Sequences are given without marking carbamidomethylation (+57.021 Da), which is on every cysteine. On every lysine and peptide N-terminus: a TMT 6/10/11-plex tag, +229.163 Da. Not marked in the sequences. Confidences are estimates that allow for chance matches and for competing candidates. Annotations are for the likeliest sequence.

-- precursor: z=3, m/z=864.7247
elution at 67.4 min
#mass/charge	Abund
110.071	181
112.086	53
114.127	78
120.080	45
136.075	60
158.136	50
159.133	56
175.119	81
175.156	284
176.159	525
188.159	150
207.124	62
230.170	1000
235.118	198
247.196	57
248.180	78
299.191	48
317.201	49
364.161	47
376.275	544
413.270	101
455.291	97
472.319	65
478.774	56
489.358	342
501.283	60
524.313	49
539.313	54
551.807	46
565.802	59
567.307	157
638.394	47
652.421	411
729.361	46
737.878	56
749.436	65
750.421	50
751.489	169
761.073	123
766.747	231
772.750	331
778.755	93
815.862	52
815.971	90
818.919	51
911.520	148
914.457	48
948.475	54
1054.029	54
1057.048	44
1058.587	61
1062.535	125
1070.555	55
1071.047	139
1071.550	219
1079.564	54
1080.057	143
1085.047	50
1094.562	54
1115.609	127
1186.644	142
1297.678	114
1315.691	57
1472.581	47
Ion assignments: no ion series assigned
Peptide call: unassigned

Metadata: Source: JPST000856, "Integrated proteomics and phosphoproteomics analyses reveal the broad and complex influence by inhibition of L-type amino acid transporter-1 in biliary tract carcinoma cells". The biological material was derived from Homo sapiens. The sample: strain: KKU-100; material: biliary tract cancer cells; extract: IMAC phosphopeptide enrichment. Proteolytic enzyme: trypsin. Instrument used: Q Exactive.